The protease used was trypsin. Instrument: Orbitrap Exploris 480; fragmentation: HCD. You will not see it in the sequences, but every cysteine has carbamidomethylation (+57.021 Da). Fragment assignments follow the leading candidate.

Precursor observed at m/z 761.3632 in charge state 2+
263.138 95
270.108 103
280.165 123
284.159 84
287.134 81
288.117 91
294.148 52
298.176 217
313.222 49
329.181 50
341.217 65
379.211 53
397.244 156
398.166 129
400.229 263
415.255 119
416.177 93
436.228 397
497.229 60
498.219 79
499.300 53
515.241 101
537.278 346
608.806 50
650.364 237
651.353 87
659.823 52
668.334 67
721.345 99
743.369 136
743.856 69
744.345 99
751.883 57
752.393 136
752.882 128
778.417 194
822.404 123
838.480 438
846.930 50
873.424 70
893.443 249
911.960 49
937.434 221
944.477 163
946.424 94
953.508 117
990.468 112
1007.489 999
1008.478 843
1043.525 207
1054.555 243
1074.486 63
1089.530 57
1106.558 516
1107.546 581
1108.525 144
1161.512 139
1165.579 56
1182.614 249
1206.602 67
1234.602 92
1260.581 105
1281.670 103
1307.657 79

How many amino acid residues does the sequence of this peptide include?
A total of 14 residues.

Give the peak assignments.
b3-H2O at 270.108; b3 at 288.117; int. TQV at 329.181; y3 at 379.211; b4-H2O at 398.166; b4 at 416.177; y4 at 436.228; b5-H2O at 497.229; b5-NH3 at 498.219; b5 at 515.241; y5 at 537.278; y11-H2O²⁺ at 608.806; y6 at 650.364; y12-NH3²⁺ at 659.823; y12²⁺ at 668.334; y7 at 778.417; y8 at 893.443; y9-NH3 at 990.468; y9 at 1007.489; y10-NH3 at 1089.530; y10 at 1106.558; y11 at 1234.602

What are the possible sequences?
GETQVNDQLTGFGR
Match probability: 0.90
Runners-up: none

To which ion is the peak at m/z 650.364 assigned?
The peak at m/z 650.364 comes from y6, that is, the last 6 residues (LTGFGR), charge 1+.

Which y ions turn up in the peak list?
y3, y4, y5, y6, y7, y8, y9, y10, y11 and y12.

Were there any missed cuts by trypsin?
None were missed.

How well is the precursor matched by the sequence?
Theory gives m/z 761.3682; the error is then -6.6 ppm.